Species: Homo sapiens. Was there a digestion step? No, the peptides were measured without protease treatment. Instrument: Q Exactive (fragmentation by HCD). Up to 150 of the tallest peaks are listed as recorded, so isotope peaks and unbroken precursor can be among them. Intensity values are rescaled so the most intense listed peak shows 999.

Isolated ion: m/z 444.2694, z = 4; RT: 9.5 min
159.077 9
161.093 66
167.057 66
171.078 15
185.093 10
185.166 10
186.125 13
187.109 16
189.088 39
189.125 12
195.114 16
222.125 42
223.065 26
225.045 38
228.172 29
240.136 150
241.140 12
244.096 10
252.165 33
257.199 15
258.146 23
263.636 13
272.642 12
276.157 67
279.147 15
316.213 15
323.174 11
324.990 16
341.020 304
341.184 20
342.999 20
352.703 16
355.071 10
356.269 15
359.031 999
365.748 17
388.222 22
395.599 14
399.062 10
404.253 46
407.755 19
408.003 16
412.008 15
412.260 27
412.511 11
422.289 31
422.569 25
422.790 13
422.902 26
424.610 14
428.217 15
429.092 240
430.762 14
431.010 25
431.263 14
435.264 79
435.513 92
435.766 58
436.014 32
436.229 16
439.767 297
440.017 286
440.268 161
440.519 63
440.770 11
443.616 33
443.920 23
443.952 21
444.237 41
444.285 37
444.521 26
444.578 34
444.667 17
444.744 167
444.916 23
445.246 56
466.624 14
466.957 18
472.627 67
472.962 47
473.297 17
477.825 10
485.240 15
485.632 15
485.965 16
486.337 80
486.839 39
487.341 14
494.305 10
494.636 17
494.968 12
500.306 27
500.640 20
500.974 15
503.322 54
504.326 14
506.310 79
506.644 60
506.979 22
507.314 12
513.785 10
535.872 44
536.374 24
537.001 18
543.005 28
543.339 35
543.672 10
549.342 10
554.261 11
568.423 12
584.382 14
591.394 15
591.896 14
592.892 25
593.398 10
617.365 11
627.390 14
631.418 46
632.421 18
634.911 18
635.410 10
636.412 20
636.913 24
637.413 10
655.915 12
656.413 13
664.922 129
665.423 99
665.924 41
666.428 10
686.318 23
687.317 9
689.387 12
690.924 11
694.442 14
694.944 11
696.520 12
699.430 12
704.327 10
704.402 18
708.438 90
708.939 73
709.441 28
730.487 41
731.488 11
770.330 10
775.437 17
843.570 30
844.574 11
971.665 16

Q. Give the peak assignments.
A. 439.77 parent-H2O 4+, 440.02 parent-NH3 4+, 440.27 parent-NH3 4+ M+1, 240.14 b2-H2O, 664.92 y12 2+, 665.42 y12 2+ M+1, 708.44 y13 2+, 486.34 y8 2+, 506.31 y14 3+, 708.94 y13 2+ M+1, 276.16 y2, 472.63 y13 3+, 161.09 int(TS-CO), 440.52 parent-NH3 4+ M+2, 506.64 y14 3+ M+1, 503.32 y4, 472.96 y13 3+ M+1, 404.25 y3, 631.42 y5, 535.87 y9 2+, 665.92 y12 2+ M+2, 730.49 y6, 189.09 int(TS), 486.84 y8 2+ M+1, 543.34 b15 3+ M+1, 252.17 y4 2+, 422.29 y7 2+, 843.57 y7, 228.17 int(VK), 543.01 b15 3+, 709.44 y13 2+ M+2, 412.26 y15 4+ M+1, 500.31 b14 3+, 592.89 y10 2+, 636.91 y11 2+ M+1, 536.37 y9 2+ M+1, 258.15 b2, 686.32 b7-H2O, 506.98 y14 3+ M+2, 636.41 y11 2+, 500.64 b14 3+ M+1, 341.18 b3-H2O, 632.42 y5 M+1, 473.30 y13 3+ M+2, 365.75 y6 2+, 971.67 y8, 257.20 int(KK), 171.08 int(TS-H2O), 428.22 b4-H2O, 485.24 b5-H2O, 500.97 b14 3+ M+2, 412.01 y15 4+, 356.27 int(KVK), 316.21 y5 2+, 424.61 y11 3+, 504.33 y4 M+1, 584.38 y10-NH3 2+, 487.34 y8 2+ M+2, 395.60 y10 3+, 656.41 y12-NH3 2+, 422.79 y7 2+ M+1, 699.43 y13-H2O 2+, 507.31 y14 3+ M+3, 241.14 b2-H2O M+1, 655.92 y12-H2O 2+, 731.49 y6 M+1, 440.77 parent-NH3 4+ M+3, 844.57 y7 M+1, 412.51 y15 4+ M+2, 593.40 y10 2+ M+1, 666.43 y12 2+ M+3, 637.41 y11 2+ M+2, 704.33 b7, 513.79 b10-H2O 2+, 477.83 y8-NH3 2+, 543.67 b15 3+ M+2, 687.32 b7-H2O M+1

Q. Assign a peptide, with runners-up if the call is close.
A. EKTSGSNVKIVKVKKE
Posterior probability: 99%